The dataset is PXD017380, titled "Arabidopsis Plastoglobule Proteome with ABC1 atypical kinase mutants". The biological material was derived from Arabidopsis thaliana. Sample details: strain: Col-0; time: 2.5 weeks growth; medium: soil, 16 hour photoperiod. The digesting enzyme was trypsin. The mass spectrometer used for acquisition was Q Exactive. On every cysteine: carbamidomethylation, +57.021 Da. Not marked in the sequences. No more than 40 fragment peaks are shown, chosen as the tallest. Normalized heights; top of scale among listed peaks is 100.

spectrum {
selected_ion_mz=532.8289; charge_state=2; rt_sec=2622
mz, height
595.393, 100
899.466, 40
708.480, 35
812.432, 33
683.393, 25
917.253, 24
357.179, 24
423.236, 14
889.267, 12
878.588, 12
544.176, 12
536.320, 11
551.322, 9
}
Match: DAGLLPLLPR
Confidence: good
Modifications: none
Precursor error: +4.0 ppm
Explained intensity: 49%
Bonds covered: 3 of 9
Measured neutral mass: 1063.643 Da
Stretches of unproven order: D1-A2, G3-L4, P6-R10
Peak assignments: 357.179 [b4]; 595.393 [y5]; 708.480 [y6]; 878.588 [y8]